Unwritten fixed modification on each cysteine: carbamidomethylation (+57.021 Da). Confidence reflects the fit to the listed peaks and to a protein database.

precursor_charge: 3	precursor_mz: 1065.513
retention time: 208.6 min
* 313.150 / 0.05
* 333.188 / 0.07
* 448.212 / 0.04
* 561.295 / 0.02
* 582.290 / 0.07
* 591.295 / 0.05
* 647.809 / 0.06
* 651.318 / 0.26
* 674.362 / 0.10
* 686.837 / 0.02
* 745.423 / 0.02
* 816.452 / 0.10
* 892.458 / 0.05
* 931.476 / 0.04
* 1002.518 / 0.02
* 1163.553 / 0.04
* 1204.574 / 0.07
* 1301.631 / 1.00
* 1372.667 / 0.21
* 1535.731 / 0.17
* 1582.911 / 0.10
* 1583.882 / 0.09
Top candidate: AIPNTPSEVAQGVTMYYAPSDADAALIDSAR (prob. 90%)
Modifications: none
Intensity explained: 79%
Bond coverage: 11 of 30
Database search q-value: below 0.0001
From protein: Pyrroline-5-carboxylate reductase (proC, Q88GE6)
Position in protein: 113-143
Precursor neutral mass: 3193.517 Da
Order not fixed by the main ion series: A1-Y16, S20-D21, A25-L26, S29-R31
Fragment ions: 1301.631 y13, 651.318 y13^2, 1372.667 y14, 1535.731 y15, 816.452 y8, 333.188 y3, 1204.574 y12, 313.150 int PNT, 448.212 y4, 931.476 y9, 1002.518 y10, 745.423 y7, 686.837 y14^2, 561.295 y5

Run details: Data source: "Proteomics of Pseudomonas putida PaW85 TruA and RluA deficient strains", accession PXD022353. The specimen is from Pseudomonas putida KT2440. The sample: strain: PaW85 (KT2440 isogenic); material: whole cells; genotype: truA deletion; medium: M9 glucose + casamino acids; time: mid-log phase. Proteins were subjected to digestion with trypsin. These spectra were measured on LTQ Orbitrap XL.